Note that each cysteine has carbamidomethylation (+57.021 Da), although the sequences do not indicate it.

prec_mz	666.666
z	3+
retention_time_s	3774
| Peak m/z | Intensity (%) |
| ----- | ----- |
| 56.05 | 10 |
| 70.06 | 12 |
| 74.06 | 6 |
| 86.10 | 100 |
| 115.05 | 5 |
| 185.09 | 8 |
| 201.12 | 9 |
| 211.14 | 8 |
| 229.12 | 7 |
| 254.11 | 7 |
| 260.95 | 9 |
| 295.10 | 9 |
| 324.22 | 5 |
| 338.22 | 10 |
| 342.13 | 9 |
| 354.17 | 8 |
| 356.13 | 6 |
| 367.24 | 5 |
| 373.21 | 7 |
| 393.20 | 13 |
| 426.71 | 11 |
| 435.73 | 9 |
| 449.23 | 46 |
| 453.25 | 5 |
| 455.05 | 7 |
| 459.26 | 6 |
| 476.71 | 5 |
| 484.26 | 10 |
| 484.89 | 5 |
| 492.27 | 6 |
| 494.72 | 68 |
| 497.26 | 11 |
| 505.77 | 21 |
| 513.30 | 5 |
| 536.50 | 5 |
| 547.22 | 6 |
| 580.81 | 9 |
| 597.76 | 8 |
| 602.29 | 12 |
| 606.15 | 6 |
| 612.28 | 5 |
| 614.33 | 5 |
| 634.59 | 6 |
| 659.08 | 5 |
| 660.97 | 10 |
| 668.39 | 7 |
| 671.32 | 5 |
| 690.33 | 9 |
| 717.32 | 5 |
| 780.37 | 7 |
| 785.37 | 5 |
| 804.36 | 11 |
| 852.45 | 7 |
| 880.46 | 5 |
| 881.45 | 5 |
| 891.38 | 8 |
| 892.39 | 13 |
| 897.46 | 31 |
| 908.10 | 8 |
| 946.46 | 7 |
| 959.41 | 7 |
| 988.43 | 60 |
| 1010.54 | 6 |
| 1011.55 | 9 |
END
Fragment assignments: 602.29 -> y4, 717.32 -> y5, 804.36 -> y6, 891.38 -> y7, 988.43 -> y8, 494.72 -> y8^2+, 211.14 -> b2, 367.24 -> b3, 668.39 -> b6, 897.46 -> b8, 449.23 -> b8^2+, 1010.54 -> b9, 505.77 -> b9^2+, 780.37 -> b14^2+, 497.26 -> b9-17^2+, 690.33 -> b13-17^2+, 660.97 -> p-17^3+, 185.09 -> PS internal, 70.06 -> P immonium, 74.06 -> T immonium, 86.10 -> L/I immonium
Possible identities: {"IPRPFGDNLPSSDYTYR": "99%"}
PTMs: none; Formula: C90H132N24O28; Calculated monoisotopic mass: 1996.9643 Da; Intensity explained: 59%; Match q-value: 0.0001; Precursor neutral mass: 1996.976 Da; Order taken from the database: I1-P2, P4-G6, D7-N8, T15-R17

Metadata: The sample derives from Haloferax mediterranei ATCC 33500. Experimental condition: strain: R-4 (ATCC 33500); material: membrane fraction (detergent micelles); genotype: wild type; treatment: anaerobic with 50 mM nitrate (denitrifying); time: 6 days anaerobic incubation; medium: 20% salt water with 0.5% yeast extract; extract: Triton X-100 solubilised membrane proteins; method: reversed-phase peptide LC, positive ESI QTOF, Auto MS/MS. The protease here was trypsin. For these spectra the fragmentation method was CID.